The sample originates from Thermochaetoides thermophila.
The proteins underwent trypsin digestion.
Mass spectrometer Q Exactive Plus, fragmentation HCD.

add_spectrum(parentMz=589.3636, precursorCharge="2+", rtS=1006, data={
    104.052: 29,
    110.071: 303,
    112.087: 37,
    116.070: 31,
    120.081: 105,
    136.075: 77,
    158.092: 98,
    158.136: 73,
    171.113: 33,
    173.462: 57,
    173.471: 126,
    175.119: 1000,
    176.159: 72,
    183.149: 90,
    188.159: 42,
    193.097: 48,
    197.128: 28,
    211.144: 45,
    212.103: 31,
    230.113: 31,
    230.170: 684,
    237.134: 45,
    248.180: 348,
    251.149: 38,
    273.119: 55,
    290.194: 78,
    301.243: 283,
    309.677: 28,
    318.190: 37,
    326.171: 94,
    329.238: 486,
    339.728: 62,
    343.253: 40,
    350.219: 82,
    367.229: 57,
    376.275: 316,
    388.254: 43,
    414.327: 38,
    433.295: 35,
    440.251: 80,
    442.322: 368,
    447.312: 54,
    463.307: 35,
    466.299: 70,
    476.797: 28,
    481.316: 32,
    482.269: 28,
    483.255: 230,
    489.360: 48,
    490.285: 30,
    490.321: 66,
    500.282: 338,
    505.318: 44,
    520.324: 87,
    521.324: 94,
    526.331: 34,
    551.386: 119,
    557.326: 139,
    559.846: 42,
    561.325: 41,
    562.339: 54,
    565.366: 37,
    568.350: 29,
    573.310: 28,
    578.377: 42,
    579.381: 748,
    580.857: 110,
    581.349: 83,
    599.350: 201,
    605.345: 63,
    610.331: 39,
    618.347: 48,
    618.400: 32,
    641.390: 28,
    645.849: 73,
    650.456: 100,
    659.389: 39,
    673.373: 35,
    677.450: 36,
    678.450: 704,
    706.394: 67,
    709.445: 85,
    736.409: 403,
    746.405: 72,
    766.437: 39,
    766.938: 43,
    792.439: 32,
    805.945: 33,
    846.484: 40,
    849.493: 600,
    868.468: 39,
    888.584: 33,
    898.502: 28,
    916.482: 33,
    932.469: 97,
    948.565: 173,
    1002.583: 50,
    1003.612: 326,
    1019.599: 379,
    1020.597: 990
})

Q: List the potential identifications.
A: {"[+229.1629]-VLHVPIDR": "very high"}

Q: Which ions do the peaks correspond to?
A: immonium H at 110.071 | immonium R-NH3 at 112.087 | y1-NH3 at 158.092 | y1 at 175.119 | int. PI-CO at 183.149 | int. VP at 197.128 | int. PI at 211.144 | cleaved tag at 230.170 | int. HV at 237.134 | int. LH at 251.149 | y2-NH3 at 273.119 | a1 at 301.243 | int. PID at 326.171 | b1 at 329.238 | b4 2+ at 339.728 | int. LHV at 350.219 | b5 2+ at 388.254 | a2 at 414.327 | b2 at 442.322 | y4-H2O at 482.269 | y4-NH3 at 483.255 | y4 at 500.282 | a3 at 551.386 | b3 at 579.381 | precursor-NH3 2+ at 580.857 | y5 at 599.350 | a4 at 650.456 | b4 at 678.450 | y6 at 736.409 | y7 at 849.493 | b6 at 888.584 | b7 at 1003.612

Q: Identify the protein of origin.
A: Mitochondrial protein import protein mas5-like protein (CTHT_0067190, G0SGQ5, Chaetomium thermophilum), residues 223 to 230.